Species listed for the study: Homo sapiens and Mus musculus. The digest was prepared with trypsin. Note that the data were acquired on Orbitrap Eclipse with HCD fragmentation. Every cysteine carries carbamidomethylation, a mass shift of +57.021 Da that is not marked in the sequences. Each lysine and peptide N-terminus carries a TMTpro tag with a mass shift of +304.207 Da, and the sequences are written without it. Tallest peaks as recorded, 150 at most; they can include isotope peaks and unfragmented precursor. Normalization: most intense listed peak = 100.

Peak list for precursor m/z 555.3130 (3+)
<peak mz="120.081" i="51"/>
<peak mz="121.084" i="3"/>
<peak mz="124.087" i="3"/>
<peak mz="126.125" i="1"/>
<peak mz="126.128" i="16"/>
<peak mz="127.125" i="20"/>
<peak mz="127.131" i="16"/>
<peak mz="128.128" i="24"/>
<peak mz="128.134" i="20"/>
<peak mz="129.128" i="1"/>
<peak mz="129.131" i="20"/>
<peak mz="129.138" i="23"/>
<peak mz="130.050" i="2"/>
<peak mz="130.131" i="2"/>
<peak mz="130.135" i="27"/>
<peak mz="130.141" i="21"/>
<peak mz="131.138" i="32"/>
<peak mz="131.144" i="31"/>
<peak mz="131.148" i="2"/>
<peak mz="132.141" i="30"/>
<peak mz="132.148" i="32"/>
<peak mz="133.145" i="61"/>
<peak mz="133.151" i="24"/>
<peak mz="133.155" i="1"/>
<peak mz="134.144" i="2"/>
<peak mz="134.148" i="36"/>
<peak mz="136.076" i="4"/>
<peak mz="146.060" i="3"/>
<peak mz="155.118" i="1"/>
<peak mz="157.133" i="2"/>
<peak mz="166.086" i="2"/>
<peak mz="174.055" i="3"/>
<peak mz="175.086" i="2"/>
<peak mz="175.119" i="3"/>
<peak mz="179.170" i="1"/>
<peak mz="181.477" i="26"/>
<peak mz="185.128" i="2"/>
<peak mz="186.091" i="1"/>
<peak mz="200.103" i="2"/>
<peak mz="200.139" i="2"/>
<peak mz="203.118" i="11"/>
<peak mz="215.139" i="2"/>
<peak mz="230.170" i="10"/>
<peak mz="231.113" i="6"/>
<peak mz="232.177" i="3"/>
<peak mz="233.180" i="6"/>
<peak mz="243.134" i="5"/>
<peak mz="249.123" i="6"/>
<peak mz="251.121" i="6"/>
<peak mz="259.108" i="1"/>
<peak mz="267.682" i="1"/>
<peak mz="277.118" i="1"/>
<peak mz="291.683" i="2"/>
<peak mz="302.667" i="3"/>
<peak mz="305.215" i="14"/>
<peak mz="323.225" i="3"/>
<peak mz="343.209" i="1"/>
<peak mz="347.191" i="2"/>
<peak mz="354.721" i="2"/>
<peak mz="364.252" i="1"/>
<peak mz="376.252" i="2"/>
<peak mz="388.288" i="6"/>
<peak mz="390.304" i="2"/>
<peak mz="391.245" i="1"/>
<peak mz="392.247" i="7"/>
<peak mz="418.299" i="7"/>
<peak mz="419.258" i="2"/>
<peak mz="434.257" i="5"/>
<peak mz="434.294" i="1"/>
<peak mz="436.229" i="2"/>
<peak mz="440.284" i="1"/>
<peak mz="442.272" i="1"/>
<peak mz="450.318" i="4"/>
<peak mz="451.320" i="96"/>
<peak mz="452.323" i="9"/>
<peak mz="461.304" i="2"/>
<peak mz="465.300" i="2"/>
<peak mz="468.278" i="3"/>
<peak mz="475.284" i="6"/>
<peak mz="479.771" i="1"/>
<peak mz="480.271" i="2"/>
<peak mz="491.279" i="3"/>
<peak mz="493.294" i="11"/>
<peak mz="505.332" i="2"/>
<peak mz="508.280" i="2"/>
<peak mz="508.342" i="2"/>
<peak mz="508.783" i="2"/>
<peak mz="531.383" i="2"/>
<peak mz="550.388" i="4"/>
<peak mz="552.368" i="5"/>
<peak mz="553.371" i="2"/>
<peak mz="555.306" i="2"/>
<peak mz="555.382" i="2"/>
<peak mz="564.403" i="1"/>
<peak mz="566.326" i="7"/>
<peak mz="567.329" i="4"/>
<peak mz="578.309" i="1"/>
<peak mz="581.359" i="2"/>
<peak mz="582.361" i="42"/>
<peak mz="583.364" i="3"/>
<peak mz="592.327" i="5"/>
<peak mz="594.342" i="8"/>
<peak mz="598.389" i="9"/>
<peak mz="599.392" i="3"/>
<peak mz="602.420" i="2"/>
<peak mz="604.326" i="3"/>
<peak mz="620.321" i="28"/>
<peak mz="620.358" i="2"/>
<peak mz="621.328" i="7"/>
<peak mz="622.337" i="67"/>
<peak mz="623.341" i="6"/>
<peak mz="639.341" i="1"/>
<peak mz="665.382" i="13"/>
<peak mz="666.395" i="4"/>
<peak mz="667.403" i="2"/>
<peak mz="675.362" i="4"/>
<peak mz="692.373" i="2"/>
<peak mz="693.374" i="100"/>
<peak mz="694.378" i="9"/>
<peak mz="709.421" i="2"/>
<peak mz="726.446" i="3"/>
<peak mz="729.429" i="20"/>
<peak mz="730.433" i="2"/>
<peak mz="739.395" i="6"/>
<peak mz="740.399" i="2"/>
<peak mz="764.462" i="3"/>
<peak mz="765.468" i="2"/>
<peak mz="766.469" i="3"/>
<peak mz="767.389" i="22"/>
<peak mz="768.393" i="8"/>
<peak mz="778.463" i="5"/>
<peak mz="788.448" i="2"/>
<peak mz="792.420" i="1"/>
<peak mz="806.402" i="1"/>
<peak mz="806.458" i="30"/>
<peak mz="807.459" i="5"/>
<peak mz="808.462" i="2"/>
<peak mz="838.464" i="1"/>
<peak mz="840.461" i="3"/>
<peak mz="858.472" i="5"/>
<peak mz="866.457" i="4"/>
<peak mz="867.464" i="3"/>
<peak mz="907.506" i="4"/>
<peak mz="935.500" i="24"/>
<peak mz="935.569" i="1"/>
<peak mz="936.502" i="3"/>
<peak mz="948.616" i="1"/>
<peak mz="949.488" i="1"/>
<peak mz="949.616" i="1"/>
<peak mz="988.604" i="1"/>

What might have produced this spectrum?
#1 STEALEFMK, 99%

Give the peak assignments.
{"120.081": "imm F", "121.084": "imm F M+1", "126.125": "tag reporter", "126.128": "tag reporter", "127.125": "tag reporter", "127.131": "tag reporter", "128.128": "tag reporter", "128.134": "tag reporter", "129.128": "tag reporter", "129.131": "tag reporter", "129.138": "tag reporter", "130.131": "tag reporter", "130.135": "tag reporter", "130.141": "tag reporter", "131.138": "tag reporter", "131.144": "tag reporter", "131.148": "tag reporter", "132.141": "tag reporter", "132.148": "tag reporter", "133.145": "tag reporter", "133.151": "tag reporter", "133.155": "tag reporter", "134.144": "tag reporter", "134.148": "tag reporter", "157.133": "int. AL-CO", "185.128": "int. AL", "215.139": "int. LE-CO", "243.134": "int. LE", "249.123": "int. EF-CO", "259.108": "int. EF-H2O", "277.118": "int. EF", "291.683": "y2^2", "305.215": "cleaved tag", "364.252": "a1", "392.247": "b1", "434.294": "y1-NH3", "451.320": "y1", "452.323": "y1 M+1", "465.300": "a2", "475.284": "b2-H2O", "493.294": "b2", "582.361": "y2", "583.364": "y2 M+1", "594.342": "a3", "604.326": "b3-H2O", "622.337": "b3", "623.341": "b3 M+1", "665.382": "a4", "675.362": "b4-H2O", "693.374": "b4", "694.378": "b4 M+1", "729.429": "y3", "730.433": "y3 M+1", "778.463": "a5", "788.448": "b5-H2O", "806.458": "b5", "807.459": "b5 M+1", "808.462": "b5 M+2", "840.461": "y4-H2O", "858.472": "y4", "907.506": "a6", "935.500": "b6", "936.502": "b6 M+1"}

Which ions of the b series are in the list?
b1, b2, b3, b4, b5 and b6.